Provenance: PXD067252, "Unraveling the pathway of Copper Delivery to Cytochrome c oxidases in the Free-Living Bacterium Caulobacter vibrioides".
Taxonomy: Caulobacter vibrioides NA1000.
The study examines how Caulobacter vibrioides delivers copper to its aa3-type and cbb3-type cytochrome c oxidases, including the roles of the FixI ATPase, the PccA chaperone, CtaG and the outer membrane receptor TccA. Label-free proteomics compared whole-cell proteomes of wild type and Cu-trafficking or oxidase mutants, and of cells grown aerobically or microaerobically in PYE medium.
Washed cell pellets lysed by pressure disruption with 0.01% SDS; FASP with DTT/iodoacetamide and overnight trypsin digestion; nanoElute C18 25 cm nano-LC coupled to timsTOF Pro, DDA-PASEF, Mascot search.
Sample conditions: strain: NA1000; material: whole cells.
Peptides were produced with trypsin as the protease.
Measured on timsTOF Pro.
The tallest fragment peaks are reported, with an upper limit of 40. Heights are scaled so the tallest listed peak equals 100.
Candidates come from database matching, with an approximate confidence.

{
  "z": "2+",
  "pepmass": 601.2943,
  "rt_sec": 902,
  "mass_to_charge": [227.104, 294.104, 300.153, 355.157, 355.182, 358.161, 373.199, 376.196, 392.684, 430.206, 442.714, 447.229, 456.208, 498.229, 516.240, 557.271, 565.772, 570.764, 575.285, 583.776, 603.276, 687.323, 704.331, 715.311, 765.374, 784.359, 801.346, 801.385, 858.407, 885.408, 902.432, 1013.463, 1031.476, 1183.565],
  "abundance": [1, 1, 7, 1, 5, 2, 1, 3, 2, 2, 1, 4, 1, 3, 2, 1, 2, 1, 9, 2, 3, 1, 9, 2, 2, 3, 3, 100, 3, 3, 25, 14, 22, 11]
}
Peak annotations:
227.104 → int PE
300.153 → b3
376.196 → y3
392.684 → y7-17^2
430.206 → y4-17
442.714 → y8-18^2
447.229 → y4
456.208 → int TPEQ
516.240 → y9^2
557.271 → y5-18
565.772 → y10^2
575.285 → y5
704.331 → y6
784.359 → y7-17
801.385 → y7
885.408 → y8-17
902.432 → y8
1013.463 → y9-18
1031.476 → y9
Best hit: AVETPEQANSR (99%)
Mass error: +0.5 ppm | Intensity explained: 84% | Cleavages seen: 8 of 10 | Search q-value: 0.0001 | Protein match: M28 Zn-Peptidase (CCNA_00933, A0A0H3C4Z2) | Residues: 246-256 | Taxon: Caulobacter vibrioides | Measured neutral mass: 1200.574 Da